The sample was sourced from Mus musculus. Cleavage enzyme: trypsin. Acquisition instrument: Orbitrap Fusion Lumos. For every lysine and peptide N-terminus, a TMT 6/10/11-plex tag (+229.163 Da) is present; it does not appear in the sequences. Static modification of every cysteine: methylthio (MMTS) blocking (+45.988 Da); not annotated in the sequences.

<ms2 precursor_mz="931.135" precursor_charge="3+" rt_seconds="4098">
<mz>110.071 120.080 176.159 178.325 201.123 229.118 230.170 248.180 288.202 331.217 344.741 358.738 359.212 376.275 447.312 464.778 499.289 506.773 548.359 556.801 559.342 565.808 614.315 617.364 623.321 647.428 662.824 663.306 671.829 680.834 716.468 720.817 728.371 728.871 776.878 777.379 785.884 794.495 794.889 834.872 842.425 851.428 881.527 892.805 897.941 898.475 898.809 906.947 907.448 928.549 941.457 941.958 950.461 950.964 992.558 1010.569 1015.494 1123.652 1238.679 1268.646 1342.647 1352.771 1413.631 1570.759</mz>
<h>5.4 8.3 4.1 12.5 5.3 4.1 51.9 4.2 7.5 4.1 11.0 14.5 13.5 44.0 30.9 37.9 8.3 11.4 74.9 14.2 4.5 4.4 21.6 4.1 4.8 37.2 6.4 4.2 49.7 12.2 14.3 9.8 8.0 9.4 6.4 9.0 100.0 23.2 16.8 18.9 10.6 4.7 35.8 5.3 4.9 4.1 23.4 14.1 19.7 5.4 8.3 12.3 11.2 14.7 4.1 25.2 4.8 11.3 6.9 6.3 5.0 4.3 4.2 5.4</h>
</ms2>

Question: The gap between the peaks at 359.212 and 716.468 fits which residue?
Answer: gap=357.256; residue=lysine (K) with a TMT 6/10/11-plex tag; residue mass=357.258

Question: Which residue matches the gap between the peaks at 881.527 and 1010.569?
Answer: The gap amounts to 129.042; the matching residue is glutamate (E) at residue mass 129.043.

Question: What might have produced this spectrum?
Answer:
1) EKPDS[Phospho]DDDLDIESFVTAK (99%)

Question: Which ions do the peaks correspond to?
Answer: 120.080 [immonium F], 201.123 [int(VT)], 229.118 [int(DL)], 230.170 [whole tag], 331.217 [a1], 358.738 [b2^2], 359.212 [b1], 376.275 [y1], 447.312 [y2], 464.778 [b4^2], 499.289 [b5-H3PO4^2], 548.359 [y3], 556.801 [b6-H3PO4^2], 614.315 [b7-H3PO4^2], 647.428 [y4], 663.306 [b7^2], 671.829 [b8-H3PO4^2], 716.468 [b2], 720.817 [b8^2], 728.371 [b9-H3PO4^2], 728.871 [b9-H3PO4^2 13C], 785.884 [b10-H3PO4^2], 794.495 [y5], 834.872 [b10^2], 842.425 [b11-H3PO4^2], 881.527 [y6], 898.475 [parent-H3PO4^3], 906.947 [b12-H3PO4^2], 907.448 [b12-H3PO4^2 13C], 928.549 [b4], 950.461 [b13-H3PO4^2], 950.964 [b13-H3PO4^2 13C], 992.558 [y7-H2O], 1010.569 [y7], 1123.652 [y8], 1238.679 [y9], 1342.647 [b8-H3PO4], 1570.759 [b10-H3PO4]